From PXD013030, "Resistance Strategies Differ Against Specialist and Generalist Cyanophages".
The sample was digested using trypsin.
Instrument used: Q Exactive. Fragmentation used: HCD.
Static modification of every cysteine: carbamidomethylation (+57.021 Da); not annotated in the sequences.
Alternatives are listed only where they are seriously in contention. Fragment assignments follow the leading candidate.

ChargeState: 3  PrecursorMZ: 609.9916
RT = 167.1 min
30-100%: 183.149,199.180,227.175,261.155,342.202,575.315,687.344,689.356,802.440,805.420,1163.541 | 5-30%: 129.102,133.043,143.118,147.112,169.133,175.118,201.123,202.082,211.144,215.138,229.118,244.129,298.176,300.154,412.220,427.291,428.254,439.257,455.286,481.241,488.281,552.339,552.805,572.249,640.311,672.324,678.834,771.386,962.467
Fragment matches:
- y1, 147.112
- y2, 261.155
- y4, 488.281
- y5, 575.315
- y6, 689.356
- y7, 802.440
- y8, 962.467
- y10, 1163.541
- y12^2, 687.344
- b2, 227.175
- b3, 342.202
- b4, 455.286
- b5, 552.339
- y1-18, 129.102
- y2-17, 244.129
- y6-17, 672.324
- y12-17^2, 678.834
- a2, 199.180
- a4, 427.291
- internal IP-28, 183.149
- internal IS, 201.123
- internal SN, 202.082
- internal IP, 211.144
- internal ID, 229.118
- internal PIS, 298.176
- internal PISN, 412.220
- internal IDIP, 439.257
- internal PISNC, 572.249
- immonium C(cam), 133.043
Proposed peptides: {"LIDIPISNCINSNINK": "almost certain"}
PTMs: only the fixed ones
Calculated monoisotopic mass: 1826.9560 Da
Precursor error: -1.7 ppm
Backbone bonds with an ion: 12 of 15
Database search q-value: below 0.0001
Stretches of unproven order: S7-N8, N13-I14